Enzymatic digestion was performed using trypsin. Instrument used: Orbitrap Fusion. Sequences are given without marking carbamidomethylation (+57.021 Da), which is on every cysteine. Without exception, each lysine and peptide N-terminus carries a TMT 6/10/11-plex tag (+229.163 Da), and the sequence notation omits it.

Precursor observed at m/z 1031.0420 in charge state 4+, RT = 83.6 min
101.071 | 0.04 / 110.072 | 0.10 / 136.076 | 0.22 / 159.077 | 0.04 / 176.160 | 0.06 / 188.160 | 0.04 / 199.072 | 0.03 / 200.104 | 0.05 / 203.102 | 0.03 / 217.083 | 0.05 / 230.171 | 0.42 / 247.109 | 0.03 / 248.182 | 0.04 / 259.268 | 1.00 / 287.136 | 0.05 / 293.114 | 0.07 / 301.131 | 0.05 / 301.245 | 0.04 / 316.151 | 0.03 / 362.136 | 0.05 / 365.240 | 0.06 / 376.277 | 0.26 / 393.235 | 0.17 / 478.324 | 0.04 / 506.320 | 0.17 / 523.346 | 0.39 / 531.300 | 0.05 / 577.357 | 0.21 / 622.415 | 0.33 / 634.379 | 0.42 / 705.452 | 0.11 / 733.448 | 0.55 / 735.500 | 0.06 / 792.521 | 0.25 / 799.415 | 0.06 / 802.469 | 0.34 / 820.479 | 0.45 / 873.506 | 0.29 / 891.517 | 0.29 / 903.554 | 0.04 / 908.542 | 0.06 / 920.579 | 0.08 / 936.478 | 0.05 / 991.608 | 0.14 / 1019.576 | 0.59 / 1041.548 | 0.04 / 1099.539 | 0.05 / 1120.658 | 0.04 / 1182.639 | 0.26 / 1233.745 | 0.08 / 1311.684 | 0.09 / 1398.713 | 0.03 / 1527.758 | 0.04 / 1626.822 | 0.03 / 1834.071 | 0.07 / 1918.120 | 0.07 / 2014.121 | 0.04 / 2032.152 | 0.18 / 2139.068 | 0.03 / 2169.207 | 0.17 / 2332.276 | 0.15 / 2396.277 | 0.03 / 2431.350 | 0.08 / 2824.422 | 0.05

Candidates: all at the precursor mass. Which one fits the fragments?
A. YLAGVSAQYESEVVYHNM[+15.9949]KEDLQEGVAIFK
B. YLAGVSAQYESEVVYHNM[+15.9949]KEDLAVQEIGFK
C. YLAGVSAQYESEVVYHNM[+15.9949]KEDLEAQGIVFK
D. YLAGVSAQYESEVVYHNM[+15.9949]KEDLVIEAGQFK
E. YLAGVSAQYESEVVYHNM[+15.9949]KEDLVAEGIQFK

C, peptide YLAGVSAQYESEVVYHNM[+15.9949]KEDLEAQGIVFK.

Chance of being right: 99%
Fragment matches:
m/z 376.277: y1
m/z 523.346: y2
m/z 622.415: y3
m/z 735.500: y4
m/z 792.521: y5
m/z 920.579: y6
m/z 991.608: y7
m/z 1120.658: y8
m/z 1233.745: y9
m/z 2396.277: y16
m/z 393.235: b1
m/z 506.320: b2
m/z 577.357: b3
m/z 634.379: b4
m/z 733.448: b5
m/z 820.479: b6
m/z 891.517: b7
m/z 1019.576: b8
m/z 1182.639: b9
m/z 1311.684: b10
m/z 1398.713: b11
m/z 1527.758: b12
m/z 1626.822: b13
m/z 903.554: y6-NH3
m/z 1918.120: y13-CH4SO
m/z 2032.152: y14-CH4SO
m/z 2169.207: y15-CH4SO
m/z 2332.276: y16-CH4SO
m/z 2431.350: y17-CH4SO
m/z 802.469: b6-H2O
m/z 873.506: b7-H2O
m/z 2824.422: b21-CH4SO
m/z 365.240: a1
m/z 478.324: a2
m/z 705.452: a5
m/z 159.077: int. SA
m/z 199.072: int. ES-H2O
m/z 200.104: int. AQ
m/z 217.083: int. ES
m/z 287.136: int. SAQ
m/z 293.114: int. YE
m/z 301.131: int. YH
m/z 316.151: int. SEV
m/z 101.071: Q immonium
m/z 110.072: H immonium
m/z 136.076: Y immonium
m/z 230.171: cleaved tag